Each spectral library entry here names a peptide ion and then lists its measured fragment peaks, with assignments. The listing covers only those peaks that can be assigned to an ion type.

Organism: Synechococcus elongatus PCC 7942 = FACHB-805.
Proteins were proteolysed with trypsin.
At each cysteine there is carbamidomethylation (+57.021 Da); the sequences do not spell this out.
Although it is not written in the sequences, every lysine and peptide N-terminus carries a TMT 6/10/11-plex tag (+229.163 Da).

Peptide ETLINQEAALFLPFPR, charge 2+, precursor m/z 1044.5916
[120.081, 27][immonium F] [175.119, 27][y1+] [230.170, 100][whole tag] [255.145, 28][y2-NH3+] [272.172, 14][y2+] [331.218, 19][a1+] [359.213, 35][b1+] [432.266, 10][a2+]
[460.261, 38][b2+] [499.267, 8][y4-NH3+] [516.293, 23][y4+] [545.350, 16][a3+] [573.345, 41][b3+] [629.378, 8][y5+] [686.429, 22][b4+] [800.471, 14][b5+]
[1031.605, 15][y9+] [1128.611, 7][b8+] [1199.649, 12][b9+] [1402.750, 22][y12+] [1515.830, 10][y13+]
Match probability: 0.99

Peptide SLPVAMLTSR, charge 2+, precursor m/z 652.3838
[112.087, 11][immonium R-NH3] [158.093, 22][y1-NH3+] [175.119, 63][y1+] [230.170, 100][whole tag] [268.166, 11][internal PVA] [289.207, 14][a1+] [317.202, 52][b1+] [346.173, 11][y3-NH3+]
[402.291, 25][a2+] [430.286, 34][b2+] [626.408, 17][b4+] [697.445, 44][b5+] [828.486, 22][b6+] [874.482, 55][y8+] [987.564, 12][y9+]
Match probability: 0.99